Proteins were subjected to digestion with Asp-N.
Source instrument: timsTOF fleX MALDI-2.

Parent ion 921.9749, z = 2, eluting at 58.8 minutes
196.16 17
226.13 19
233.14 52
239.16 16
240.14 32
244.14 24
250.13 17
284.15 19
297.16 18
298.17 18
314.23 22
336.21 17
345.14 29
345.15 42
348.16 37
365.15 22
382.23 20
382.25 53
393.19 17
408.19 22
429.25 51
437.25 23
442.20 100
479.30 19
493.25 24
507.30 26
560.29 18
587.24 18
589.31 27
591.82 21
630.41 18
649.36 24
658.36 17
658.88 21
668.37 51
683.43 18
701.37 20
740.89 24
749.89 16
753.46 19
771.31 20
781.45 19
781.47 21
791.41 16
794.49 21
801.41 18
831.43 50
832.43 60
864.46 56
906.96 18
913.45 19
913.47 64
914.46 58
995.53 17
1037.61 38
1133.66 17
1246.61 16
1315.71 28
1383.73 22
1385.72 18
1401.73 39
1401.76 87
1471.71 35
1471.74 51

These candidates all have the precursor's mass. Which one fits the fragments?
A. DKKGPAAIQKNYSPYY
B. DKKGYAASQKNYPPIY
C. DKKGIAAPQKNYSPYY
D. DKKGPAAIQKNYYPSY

A, namely DKKGPAAIQKNYSPYY. Ion types: b and y; matched: 13 for A, 4 for B, 11 for C and 8 for D.

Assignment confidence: firm, 99%
What each peak is: 345.14 (y2); 382.23 (b8-18^2); 429.25 (b4); 442.20 (y3); 649.36 (b12-17^2); 668.37 (b7); 701.37 (b13^2); 740.89 (b14-18^2); 749.89 (b14^2); 753.46 (a8); 781.45 (b8); 791.41 (y14-18^2); 831.43 (b15^2); 864.46 (y15^2); 913.45 (parent-17^2); 1037.61 (b10); 1133.66 (b11-18); 1246.61 (y10); 1383.73 (b13-18); 1401.76 (b13); 1471.71 (y13)